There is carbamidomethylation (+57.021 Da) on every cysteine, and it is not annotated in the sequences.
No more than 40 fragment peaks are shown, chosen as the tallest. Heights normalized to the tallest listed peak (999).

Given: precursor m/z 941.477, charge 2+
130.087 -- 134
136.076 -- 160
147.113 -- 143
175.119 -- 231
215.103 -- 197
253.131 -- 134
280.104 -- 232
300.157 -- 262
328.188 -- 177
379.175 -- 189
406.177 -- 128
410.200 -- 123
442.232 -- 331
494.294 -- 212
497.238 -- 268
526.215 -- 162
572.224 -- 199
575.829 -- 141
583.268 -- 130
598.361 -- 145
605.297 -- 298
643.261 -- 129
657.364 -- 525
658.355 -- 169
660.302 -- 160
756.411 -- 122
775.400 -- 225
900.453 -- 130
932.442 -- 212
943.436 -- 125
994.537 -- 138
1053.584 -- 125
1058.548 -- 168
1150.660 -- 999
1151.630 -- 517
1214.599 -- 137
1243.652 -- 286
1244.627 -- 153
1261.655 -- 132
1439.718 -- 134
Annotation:
ion	m/z
y1 +R	175.119
y5	598.361
y11	1243.652
b2 +(+27.99)-HN	280.104
b3 +V	379.175
b4 +M(+15.99)	526.215
Potential peptides:
1. (+27.99)-HNVM(+15.99)ISTEWAAPNVLR 0.35
2. something else 0.65

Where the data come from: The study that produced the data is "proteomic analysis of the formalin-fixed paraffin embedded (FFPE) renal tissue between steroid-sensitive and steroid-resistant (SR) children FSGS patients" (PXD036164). The specimen is from Homo sapiens. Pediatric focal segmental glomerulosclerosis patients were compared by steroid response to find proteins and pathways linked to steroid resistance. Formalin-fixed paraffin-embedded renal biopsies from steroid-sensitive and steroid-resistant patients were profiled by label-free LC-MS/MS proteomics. The digestion used trypsin. These are HCD spectra acquired on Q Exactive HF.